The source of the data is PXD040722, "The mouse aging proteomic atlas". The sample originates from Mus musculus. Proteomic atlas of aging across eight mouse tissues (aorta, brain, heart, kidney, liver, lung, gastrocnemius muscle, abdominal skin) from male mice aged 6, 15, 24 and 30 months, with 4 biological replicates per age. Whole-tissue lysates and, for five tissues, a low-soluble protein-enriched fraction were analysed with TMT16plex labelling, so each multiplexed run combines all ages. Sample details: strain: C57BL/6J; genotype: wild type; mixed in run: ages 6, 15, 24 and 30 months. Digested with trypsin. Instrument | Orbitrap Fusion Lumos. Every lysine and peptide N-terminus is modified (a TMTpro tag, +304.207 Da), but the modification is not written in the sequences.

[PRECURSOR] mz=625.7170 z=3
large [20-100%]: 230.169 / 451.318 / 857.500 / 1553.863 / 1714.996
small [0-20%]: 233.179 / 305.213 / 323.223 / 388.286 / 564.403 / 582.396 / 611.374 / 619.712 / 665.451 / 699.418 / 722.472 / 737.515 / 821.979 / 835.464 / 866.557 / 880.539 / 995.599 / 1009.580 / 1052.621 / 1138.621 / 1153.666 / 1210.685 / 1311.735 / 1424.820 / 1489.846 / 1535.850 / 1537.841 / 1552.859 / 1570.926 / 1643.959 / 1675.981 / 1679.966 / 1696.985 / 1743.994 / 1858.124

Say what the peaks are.
cleaved tag: 305.21
y_1: 451.32
y_2: 564.40
parent-H2O+++: 619.71
y_3: 665.45
y_4: 722.47
b_1: 737.52
b_2: 866.56
y_6: 880.54
b_3: 995.60
y_7: 1009.58
b_4: 1052.62
y_8: 1138.62
b_5: 1153.67
b_6: 1210.69
b_7: 1311.74
b_8: 1424.82

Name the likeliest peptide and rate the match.
KEEGTGTLK (prob. 99%)

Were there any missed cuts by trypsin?
Yes, 1; the enzyme did not cut after K1.